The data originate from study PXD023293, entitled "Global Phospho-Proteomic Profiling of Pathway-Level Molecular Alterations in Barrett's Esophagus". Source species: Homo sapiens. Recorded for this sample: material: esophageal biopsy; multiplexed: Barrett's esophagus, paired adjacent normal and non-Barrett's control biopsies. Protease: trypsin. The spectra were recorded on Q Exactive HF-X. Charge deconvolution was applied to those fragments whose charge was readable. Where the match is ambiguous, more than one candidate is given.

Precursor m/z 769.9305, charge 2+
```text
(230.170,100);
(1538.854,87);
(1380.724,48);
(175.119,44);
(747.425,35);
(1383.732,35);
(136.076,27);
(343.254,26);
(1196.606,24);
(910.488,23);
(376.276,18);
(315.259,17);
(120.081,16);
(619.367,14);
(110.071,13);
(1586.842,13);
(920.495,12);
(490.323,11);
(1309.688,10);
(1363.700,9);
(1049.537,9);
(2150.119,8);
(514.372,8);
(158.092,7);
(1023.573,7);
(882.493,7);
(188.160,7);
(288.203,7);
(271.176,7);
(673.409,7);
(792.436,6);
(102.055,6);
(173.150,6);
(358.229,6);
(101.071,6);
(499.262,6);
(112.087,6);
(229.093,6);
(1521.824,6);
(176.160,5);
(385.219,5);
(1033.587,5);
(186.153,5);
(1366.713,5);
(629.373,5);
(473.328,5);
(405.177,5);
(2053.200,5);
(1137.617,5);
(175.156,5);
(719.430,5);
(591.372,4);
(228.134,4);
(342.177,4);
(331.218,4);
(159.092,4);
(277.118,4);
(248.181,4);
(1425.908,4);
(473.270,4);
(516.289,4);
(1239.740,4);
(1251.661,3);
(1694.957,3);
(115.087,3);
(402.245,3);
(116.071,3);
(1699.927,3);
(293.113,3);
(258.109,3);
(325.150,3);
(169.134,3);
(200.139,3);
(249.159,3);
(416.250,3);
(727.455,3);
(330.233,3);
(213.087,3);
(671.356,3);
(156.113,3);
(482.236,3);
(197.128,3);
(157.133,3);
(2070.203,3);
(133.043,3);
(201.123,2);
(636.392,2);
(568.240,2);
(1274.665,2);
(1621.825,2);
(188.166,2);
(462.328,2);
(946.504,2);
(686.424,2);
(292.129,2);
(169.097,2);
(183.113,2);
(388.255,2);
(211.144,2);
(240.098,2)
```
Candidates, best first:
* (tmt)-LFEQYINNLR [near certain]
Mass error: +0.6 ppm
Backbone bonds with an ion: 9 of 9
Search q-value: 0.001
Specificity: one end was not made by the enzyme
Assigned peaks:
y1 +R	175.119
y2 +L	288.203
y3 +N	402.245
y4 +N	516.289
y5 +I	629.373
y6 +Y	792.436
y7 +Q	920.495
y8 +E	1049.537
y9 +F	1196.606
b1 +(tmt)-L	343.254
b2 +F	490.323
b3 +E	619.367
b4 +Q	747.425
b5 +Y	910.488
b6 +I	1023.573
b7 +N	1137.617
b8 +N	1251.661
y1-NH3	158.092
y2-NH3	271.176
y3-NH3	385.219
y4-NH3	499.262
a1	315.259
a2	462.328
a3	591.372
a4	719.430
a5	882.493
prec	1538.854
internal INN	342.177
internal FEQ	405.177
internal FEQY	568.240
immonium Q	101.071
immonium E	102.055
immonium R-NH3	112.087
immonium F	120.081
immonium Y	136.076
tag ion	230.170